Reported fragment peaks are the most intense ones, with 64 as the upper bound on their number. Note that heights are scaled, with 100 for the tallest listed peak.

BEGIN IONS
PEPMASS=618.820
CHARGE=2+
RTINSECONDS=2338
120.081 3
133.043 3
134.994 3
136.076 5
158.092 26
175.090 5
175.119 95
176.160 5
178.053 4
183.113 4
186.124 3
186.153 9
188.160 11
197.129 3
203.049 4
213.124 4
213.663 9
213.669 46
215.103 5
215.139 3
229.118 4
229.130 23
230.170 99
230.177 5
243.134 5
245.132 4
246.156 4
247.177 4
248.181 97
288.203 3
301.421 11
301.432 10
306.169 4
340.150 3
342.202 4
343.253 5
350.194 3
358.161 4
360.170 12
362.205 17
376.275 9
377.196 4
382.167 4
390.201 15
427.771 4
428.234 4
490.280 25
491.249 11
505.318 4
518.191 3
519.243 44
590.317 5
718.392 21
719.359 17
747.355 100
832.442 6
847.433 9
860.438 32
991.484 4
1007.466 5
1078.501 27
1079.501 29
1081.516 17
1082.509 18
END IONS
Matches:
1. (tmt)-C(cam)EVELMAR - 99%
PTMs: a TMT 6/10/11-plex tag on the N-terminus and carbamidomethylation on C1
Chemical formula: C48[13C]4H90N13[15N]O16S2
Theoretical neutral mass: 1235.6205 Da
Matched intensity: 61%
Bonds covered: 6 of 7
Precursor neutral mass: 1235.625 Da
Order not shown by the fragments: V3-E4
Explained peaks: 175.119 = y1; 246.156 = y2; 377.196 = y3; 490.280 = y4; 718.392 = y6; 847.433 = y7; 390.201 = b1; 519.243 = b2; 747.355 = b4; 860.438 = b5; 991.484 = b6; 158.092 = y1-17; 229.130 = y2-17; 360.170 = y3-17; 362.205 = a1; 491.249 = a2; 590.317 = a3; 719.359 = a4; 832.442 = a5; 215.139 = internal EL-28; 229.118 = internal EV; 243.134 = internal EL; 245.132 = internal LM; 340.150 = internal EVE-18; 342.202 = internal VEL; 358.161 = internal EVE; 133.043 = imm(C(cam)); 230.170 = intact tag

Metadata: The sample under study is from Mus musculus. Proteins were subjected to digestion with trypsin. MS/MS on Q Exactive HF, fragmentation by HCD.